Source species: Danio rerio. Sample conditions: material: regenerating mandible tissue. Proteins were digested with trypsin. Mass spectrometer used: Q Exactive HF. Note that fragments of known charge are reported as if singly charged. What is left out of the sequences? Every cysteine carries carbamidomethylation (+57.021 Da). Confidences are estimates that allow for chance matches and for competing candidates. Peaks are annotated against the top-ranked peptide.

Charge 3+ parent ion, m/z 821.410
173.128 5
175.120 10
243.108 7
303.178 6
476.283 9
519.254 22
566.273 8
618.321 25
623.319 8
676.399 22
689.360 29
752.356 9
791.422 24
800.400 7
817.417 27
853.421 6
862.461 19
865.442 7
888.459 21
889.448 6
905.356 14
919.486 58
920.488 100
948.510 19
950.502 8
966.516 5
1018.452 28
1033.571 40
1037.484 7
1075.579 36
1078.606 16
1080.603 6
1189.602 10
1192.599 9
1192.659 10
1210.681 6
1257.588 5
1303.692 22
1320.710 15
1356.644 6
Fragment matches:
623.319: y6
752.356: y7
865.442: y8
1075.579: y10
1018.452: b9
Top candidate: M[Oxidation]QGSLEDQIIAANPLLEAYGNAK (fairly confident)
Monoisotopic mass: 2461.2159 Da | Bond coverage: 5 of 22 | Order not fixed by the main ion series: M1-I9, I10-N13, P14-L15, A18-K23